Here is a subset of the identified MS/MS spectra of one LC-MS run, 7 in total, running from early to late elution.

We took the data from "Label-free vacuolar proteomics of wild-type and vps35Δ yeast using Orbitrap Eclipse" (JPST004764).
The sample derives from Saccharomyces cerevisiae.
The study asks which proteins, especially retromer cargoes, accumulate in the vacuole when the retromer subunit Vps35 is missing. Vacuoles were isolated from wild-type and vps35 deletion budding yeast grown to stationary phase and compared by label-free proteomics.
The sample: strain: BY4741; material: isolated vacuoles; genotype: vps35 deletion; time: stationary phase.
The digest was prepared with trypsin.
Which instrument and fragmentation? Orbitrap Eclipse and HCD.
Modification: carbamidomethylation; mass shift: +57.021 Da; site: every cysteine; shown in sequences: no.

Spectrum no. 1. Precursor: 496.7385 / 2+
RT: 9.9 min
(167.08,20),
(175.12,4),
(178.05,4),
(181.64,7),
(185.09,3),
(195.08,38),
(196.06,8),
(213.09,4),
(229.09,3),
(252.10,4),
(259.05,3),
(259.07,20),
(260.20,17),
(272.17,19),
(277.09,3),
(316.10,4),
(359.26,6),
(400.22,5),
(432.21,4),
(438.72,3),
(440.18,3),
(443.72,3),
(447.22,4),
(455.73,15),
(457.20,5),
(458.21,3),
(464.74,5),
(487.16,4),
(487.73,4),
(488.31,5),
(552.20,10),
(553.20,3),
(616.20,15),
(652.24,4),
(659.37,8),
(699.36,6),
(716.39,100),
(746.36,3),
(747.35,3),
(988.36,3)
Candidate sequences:
#1 EM(ox)GGNEVLK [99%]
Peak identities: 213.09 -> b2-64 | 229.09 -> int(GGN) | 259.07 -> b2-18 | 260.20 -> y2 | 277.09 -> b2 | 316.10 -> b3-18 | 359.26 -> y3 | 400.22 -> y8-64(2+) | 432.21 -> y8(2+) | 464.74 -> precursor-64(2+) | 487.16 -> b5-18 | 487.73 -> precursor-18(2+) | 488.31 -> y4 | 616.20 -> b6-18 | 659.37 -> y6 | 699.36 -> y7-17 | 716.39 -> y7

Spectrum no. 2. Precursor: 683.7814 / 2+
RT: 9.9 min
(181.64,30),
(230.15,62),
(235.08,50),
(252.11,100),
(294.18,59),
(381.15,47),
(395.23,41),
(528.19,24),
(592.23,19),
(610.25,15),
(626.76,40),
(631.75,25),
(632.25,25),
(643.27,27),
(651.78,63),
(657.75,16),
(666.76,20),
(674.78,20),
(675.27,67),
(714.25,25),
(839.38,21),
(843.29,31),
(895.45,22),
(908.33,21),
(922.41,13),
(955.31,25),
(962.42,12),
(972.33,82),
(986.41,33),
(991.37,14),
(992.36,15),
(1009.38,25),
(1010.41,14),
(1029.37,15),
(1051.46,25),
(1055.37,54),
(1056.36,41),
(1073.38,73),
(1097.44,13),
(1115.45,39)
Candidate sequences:
#1 NHEM(ox)GEEETKF [99%]
Peak identities: 230.15 -> int(TK) | 235.08 -> b2-17 | 252.11 -> b2 | 294.18 -> y2 | 381.15 -> b3 | 395.23 -> y3 | 528.19 -> b4 | 592.23 -> b10-18(2+) | 626.76 -> y10(2+) | 651.78 -> precursor-64(2+) | 674.78 -> precursor-18(2+) | 675.27 -> precursor-17(2+) | 714.25 -> b6 | 839.38 -> y7 | 843.29 -> b7 | 908.33 -> b8-64 | 922.41 -> y8-64 | 955.31 -> b8-17 | 972.33 -> b8 | 986.41 -> y8 | 1009.38 -> b9-64 | 1051.46 -> y9-64 | 1055.37 -> b9-18 | 1056.36 -> b9-17 | 1073.38 -> b9 | 1097.44 -> y9-18 | 1115.45 -> y9

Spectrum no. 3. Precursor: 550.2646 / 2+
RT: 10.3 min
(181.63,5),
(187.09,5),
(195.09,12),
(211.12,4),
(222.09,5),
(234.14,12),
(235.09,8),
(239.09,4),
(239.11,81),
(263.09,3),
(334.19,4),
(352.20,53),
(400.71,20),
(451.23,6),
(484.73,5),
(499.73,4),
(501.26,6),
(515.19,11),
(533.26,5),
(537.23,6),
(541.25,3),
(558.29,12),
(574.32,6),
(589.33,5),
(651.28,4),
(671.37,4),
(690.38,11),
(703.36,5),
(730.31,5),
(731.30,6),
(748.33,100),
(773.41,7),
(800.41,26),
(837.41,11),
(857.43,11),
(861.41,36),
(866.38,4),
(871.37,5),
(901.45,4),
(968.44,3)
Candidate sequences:
#1 THIPNGMDSK [99%]
Peak identities: 211.12 -> a2 | 234.14 -> y2 | 239.11 -> b2 | 334.19 -> b3-18 | 352.20 -> b3 | 515.19 -> int(PNGMD) | 537.23 -> y5 | 541.25 -> precursor-18(2+) | 651.28 -> y6 | 730.31 -> y7-18 | 731.30 -> y7-17 | 748.33 -> y7 | 861.41 -> y8 | 866.38 -> b8
Likely interfering peptide: NQGELPENAK/2 at m/z 550.27, with 558.29 -> y5 | 671.37 -> y6 | 800.41 -> y7 | 857.43 -> y8

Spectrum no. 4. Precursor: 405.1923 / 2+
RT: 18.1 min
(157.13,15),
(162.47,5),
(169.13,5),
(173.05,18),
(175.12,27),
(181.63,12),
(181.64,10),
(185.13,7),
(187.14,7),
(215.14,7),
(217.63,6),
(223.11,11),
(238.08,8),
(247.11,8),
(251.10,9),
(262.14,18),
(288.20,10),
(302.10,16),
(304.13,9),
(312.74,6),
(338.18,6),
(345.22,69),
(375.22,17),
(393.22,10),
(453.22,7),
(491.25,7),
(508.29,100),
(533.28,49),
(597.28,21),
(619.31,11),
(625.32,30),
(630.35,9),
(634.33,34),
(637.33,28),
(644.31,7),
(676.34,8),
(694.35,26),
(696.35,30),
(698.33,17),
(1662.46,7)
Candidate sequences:
#1 DGEYGIR [99%]
Peak identities: 173.05 -> b2 | 175.12 -> y1 | 288.20 -> y2 | 302.10 -> b3 | 345.22 -> y3 | 491.25 -> y4-17 | 508.29 -> y4 | 619.31 -> y5-18 | 637.33 -> y5 | 676.34 -> y6-18 | 694.35 -> y6

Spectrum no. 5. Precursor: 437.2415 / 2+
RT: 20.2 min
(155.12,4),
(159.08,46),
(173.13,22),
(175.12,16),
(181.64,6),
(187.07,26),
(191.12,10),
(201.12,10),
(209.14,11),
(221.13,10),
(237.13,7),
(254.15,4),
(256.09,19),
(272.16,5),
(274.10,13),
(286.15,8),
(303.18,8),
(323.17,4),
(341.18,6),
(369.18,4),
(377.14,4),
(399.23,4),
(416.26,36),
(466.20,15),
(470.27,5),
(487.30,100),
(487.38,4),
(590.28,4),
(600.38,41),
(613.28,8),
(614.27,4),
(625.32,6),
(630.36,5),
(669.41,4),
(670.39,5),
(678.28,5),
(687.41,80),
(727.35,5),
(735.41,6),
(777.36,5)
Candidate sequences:
#1 DASLALQR [99%]
Peak identities: 159.08 -> a2 | 173.13 -> int(SL-28) | 175.12 -> y1 | 187.07 -> b2 | 201.12 -> int(SL) | 254.15 -> int(ASL-18) | 256.09 -> b3-18 | 272.16 -> int(ASL) | 274.10 -> b3 | 286.15 -> y2-17 | 303.18 -> y2 | 369.18 -> b4-18 | 399.23 -> y3-17 | 416.26 -> y3 | 470.27 -> y4-17 | 487.30 -> y4 | 600.38 -> y5 | 669.41 -> y6-18 | 670.39 -> y6-17 | 687.41 -> y6

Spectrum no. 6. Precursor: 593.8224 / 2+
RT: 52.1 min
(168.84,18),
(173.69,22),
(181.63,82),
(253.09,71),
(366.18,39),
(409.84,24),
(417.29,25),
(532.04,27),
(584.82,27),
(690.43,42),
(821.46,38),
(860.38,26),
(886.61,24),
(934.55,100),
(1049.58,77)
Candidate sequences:
#1 HDLMIAALFR [90%]
Peak identities: 253.09 -> b2 | 366.18 -> b3 | 584.82 -> precursor-18(2+) | 690.43 -> y6 | 821.46 -> y7 | 934.55 -> y8 | 1049.58 -> y9

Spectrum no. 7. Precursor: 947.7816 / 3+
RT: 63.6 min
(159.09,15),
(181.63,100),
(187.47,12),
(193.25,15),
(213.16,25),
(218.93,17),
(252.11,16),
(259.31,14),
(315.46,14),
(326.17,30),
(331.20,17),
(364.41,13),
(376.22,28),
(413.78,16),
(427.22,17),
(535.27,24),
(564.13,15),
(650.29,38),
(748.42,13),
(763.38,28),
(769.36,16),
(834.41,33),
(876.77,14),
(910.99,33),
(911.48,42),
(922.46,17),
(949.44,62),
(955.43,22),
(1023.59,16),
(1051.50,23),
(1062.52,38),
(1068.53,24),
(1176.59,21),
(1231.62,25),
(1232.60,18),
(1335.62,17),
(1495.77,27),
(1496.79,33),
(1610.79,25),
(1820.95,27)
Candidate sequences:
#1 NHPTAFTWLYSTSCLLDALDGTMAR [90%]
Peak identities: 159.09 -> immonium W | 252.11 -> b2 | 535.27 -> y5 | 650.29 -> y6 | 763.38 -> y7 | 769.36 -> b7 | 834.41 -> y8 | 949.44 -> y9 | 955.43 -> b8 | 1051.50 -> b9-17 | 1062.52 -> y10 | 1068.53 -> b9 | 1335.62 -> y12